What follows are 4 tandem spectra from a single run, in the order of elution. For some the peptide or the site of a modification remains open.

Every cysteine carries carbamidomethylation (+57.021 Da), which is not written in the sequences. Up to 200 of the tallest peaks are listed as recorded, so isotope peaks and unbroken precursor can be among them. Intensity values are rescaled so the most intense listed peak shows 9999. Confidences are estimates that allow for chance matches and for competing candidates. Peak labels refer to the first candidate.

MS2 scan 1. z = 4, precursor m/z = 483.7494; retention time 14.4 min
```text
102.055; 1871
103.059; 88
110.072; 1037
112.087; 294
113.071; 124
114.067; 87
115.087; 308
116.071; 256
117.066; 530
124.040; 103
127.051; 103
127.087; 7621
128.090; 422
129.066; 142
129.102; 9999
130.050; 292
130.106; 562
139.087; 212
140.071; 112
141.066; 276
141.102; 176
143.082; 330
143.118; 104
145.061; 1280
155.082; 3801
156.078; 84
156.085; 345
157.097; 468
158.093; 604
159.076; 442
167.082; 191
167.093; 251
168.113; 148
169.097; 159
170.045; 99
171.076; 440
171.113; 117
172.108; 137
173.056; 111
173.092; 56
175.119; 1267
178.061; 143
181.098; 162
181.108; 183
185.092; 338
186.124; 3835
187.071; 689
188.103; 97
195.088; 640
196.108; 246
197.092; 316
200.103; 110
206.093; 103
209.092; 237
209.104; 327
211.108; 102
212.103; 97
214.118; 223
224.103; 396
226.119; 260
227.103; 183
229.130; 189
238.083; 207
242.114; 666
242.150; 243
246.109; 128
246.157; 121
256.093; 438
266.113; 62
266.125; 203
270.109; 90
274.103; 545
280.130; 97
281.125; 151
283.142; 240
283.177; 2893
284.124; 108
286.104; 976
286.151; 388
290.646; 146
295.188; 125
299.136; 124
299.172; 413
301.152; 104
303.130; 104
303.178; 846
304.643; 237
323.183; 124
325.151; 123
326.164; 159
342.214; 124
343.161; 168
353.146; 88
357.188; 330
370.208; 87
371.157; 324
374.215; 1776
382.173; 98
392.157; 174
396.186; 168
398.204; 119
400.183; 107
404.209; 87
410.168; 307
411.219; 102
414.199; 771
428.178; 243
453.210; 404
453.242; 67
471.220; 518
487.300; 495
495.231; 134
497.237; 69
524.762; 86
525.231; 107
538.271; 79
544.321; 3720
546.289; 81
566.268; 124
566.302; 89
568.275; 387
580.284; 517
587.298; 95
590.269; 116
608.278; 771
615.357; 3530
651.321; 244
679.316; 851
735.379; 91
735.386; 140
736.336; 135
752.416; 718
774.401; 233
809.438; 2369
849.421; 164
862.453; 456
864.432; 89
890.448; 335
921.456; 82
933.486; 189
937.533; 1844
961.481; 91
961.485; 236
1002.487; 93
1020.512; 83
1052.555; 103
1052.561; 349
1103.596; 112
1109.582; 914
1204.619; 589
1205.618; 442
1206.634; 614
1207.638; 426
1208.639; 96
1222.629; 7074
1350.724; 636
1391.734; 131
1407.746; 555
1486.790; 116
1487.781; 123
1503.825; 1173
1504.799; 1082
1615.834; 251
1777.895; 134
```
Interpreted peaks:
102.055  Imm-E
103.059  Imm-E M+1
110.072  Imm-H
112.087  Imm-R-NH3
117.066  int(SG-CO)
127.051  int(SG-H2O)
127.087  a2+
128.090  a2+ M+1
129.066  int(AG)
143.082  int(P(+15.99)G-CO)
143.118  int(GL-CO)
145.061  int(SG)
155.082  b2+
156.085  b2+ M+1
157.097  int(PS-CO)
158.093  y1-NH3+
159.076  int(GE-CO)
167.082  int(PS-H2O)
167.093  int(GH-CO)
171.076  int(P(+15.99)G)
171.113  int(GL)
173.056  int(GD)
175.119  y1+
181.108  int(HA-CO)
185.092  int(PS)
186.124  int(GK)
187.071  int(GE)
195.088  int(GH)
200.103  int(AGA)
209.092  int(EP-H2O)
209.104  int(HA)
214.118  a3+
224.103  b3-H2O+
227.103  int(EP)
229.130  y2-NH3+
242.114  b3+
242.150  int(KP(+15.99))
246.157  y2+
256.093  int(SGE-H2O)
266.113  int(GEP-H2O)
266.125  int(GHA)
274.103  int(SGE)
281.125  b4-H2O+
283.177  int(PGK)
284.124  int(GEP)
286.104  int(P(+15.99)GD)
286.151  y3-NH3+
299.136  b4+
299.172  int(GKP(+15.99))
301.152  int(GDK)
303.178  y3+
323.183  int(KGH)
357.188  y4-NH3+
371.157  int(PSGE)
374.215  y4+
400.183  a5+
410.168  b5-H2O+
414.199  int(KP(+15.99)GD)
428.178  b5+
471.220  int(P(+15.99)GDKG)
487.300  y5+
497.237  a6+
525.231  b6+
544.321  y6+
546.289  y12-H2O++
568.275  int(PGKP(+15.99)GD)
608.278  int(P(+15.99)GDKGH)
615.357  y7+
735.386  y8-NH3+
752.416  y8+
809.438  y9+
937.533  y10+
1052.561  y11+
1109.582  y12+
1204.619  y13-H2O+
1205.618  y13-H2O+ M+1
1222.629  y13+
1350.724  y14+
1407.746  y15+
1486.790  y16-H2O+
1487.781  y16-NH3+
1504.799  y16+
1615.834  y17-H2O+
1777.895  y19+
Matches:
1) GPSGEPGKP(+15.99)GDKGHAGLAGAR - more likely than not

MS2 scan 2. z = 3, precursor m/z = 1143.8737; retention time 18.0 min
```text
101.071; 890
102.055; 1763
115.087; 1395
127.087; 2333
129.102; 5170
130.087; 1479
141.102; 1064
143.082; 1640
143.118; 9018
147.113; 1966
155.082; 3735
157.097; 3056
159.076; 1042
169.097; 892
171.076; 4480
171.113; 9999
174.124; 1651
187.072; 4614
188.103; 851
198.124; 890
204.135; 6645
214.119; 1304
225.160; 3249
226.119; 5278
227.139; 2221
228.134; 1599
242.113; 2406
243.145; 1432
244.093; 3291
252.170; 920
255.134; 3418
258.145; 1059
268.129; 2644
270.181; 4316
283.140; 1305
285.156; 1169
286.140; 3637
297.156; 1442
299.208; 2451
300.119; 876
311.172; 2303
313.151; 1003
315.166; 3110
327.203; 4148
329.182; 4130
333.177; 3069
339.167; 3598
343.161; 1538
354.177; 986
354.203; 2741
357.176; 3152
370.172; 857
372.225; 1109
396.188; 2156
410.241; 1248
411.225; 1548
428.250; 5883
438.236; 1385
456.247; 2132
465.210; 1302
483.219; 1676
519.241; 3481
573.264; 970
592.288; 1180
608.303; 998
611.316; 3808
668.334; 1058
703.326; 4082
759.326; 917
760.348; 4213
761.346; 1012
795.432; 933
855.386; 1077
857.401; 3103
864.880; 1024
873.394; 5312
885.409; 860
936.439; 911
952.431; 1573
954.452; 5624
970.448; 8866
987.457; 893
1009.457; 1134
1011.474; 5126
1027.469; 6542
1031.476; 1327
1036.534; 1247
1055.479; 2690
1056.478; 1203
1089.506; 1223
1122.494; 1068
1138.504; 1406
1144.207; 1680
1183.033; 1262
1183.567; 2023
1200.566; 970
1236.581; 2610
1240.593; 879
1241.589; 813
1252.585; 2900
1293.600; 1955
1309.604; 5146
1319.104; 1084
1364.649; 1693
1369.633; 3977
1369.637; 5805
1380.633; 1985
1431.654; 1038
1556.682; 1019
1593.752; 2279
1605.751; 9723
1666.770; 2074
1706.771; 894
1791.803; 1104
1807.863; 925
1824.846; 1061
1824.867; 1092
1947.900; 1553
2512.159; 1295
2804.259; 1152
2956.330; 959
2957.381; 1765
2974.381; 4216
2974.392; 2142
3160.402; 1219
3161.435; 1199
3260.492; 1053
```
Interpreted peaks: -
Matches: no confident match

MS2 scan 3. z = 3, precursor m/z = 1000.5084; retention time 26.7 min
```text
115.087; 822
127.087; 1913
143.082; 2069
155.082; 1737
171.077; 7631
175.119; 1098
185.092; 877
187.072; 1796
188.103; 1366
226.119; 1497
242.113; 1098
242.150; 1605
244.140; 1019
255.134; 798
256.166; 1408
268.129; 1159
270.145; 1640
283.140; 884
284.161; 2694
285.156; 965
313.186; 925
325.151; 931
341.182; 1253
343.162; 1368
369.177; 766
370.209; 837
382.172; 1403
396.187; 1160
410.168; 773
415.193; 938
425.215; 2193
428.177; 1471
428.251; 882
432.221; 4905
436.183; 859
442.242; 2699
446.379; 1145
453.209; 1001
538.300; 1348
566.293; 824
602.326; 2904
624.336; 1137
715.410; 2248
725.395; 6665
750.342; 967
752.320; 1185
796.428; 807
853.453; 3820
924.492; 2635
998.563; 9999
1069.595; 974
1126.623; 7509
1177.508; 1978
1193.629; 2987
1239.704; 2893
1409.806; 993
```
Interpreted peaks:
127.087  a2+
143.082  int(P(+15.99)G-CO)
155.082  b2+
171.077  int(P(+15.99)G)
175.119  y1+
185.092  int(PS)
187.072  int(GE)
226.119  int(PQ)
242.113  b3+
242.150  int(LGA)
244.140  y2-H2O+
268.129  int(GPP(+15.99))
283.140  int(GPQ)
284.161  int(P(+15.99)GI)
325.151  int(GPP(+15.99)G)
341.182  int(GLP(+15.99)G)
343.162  int(P(+15.99)GTA)
369.177  int(PP(+15.99)GT)
396.187  int(P(+15.99)GPQ)
410.168  b5-H2O+
415.193  y4-NH3+
428.177  b5+
432.221  y4+
453.209  int(P(+15.99)GPQG)
566.293  int(P(+15.99)GPQGL)
602.326  y6+
715.410  y7+
752.320  b9-H2O+
998.563  y10+
1069.595  y11+
1126.623  y12+
1177.508  b14-H2O+
1239.704  y13+
1409.806  y15+
Matches:
1) GPSGEP(+15.99)GTAGPP(+15.99)GTP(+15.99)GPQGLLGAP(+15.99)GILGLP(+15.99)GSR - less likely

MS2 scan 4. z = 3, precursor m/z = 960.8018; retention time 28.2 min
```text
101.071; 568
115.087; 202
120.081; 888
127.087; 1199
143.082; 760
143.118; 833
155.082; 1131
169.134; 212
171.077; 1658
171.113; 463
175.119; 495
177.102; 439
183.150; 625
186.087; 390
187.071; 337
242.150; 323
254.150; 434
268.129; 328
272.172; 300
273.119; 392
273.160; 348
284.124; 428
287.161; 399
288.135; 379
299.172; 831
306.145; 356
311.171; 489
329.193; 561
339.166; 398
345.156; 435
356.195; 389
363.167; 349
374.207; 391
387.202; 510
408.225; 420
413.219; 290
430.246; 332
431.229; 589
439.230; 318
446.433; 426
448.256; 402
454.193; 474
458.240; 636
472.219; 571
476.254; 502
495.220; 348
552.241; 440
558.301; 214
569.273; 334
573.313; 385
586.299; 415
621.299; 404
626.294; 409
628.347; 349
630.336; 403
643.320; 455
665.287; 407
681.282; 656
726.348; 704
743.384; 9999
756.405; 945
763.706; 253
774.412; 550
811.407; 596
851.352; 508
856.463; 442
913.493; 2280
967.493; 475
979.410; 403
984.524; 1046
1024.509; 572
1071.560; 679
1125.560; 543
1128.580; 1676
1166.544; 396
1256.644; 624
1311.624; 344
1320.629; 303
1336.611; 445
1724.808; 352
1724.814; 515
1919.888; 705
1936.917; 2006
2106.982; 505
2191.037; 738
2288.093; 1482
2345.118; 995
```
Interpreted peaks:
101.071  Imm-Q
120.081  Imm-F
127.087  int(GP-CO)
143.082  int(P(+15.99)G-CO)
143.118  int(GL-CO)
155.082  int(GP)
171.077  int(P(+15.99)G)
171.113  int(GL)
175.119  y1+
177.102  a2+
186.087  int(QG)
187.071  int(GE)
242.150  int(LQ)
268.129  int(P(+15.99)GP)
272.172  y2+
273.119  int(QGS)
284.124  int(P(+15.99)GP(+15.99))
287.161  y5++
288.135  b3-H2O+
299.172  int(GLQ)
306.145  b3+
329.193  y3+
345.156  b4-H2O+
356.195  int(GLQG)
363.167  b4+
448.256  a5+
458.240  b5-H2O+
472.219  int(P(+15.99)GPFG)
476.254  b5+
495.220  int(PP(+15.99)GP(+15.99)N)
552.241  int(PP(+15.99)GP(+15.99)NG)
569.273  int(P(+15.99)GPFGP)
573.313  y5+
586.299  b6-H2O+
630.336  y6+
643.320  b7-H2O+
743.384  y7+
756.405  b8-H2O+
774.412  b8+
856.463  y8+
913.493  y9+
967.493  y10-NH3+
984.524  y10+
1024.509  b11-NH3+
1071.560  y11+
1128.580  y12+
1256.644  y13+
1919.888  y20-NH3+
1936.917  y20+
2106.982  y22+
Matches:
1) GFTGLQGLP(+15.99)GPP(+15.99)GP(+15.99)NGEQGSAGIP(+15.99)GPFGPR - about even
2) GFTGLQGLP(+15.99)GP(+15.99)P(+15.99)GPNGEQGSAGIP(+15.99)GPFGPR - less likely
Same sequence; the site is what is uncertain.

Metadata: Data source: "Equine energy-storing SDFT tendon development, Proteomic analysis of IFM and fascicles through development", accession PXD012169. In terms of species, the sample is from Equus caballus. Sample conditions: material: superficial digital flexor tendon fascicles. The protease here was trypsin. Run on Q Exactive.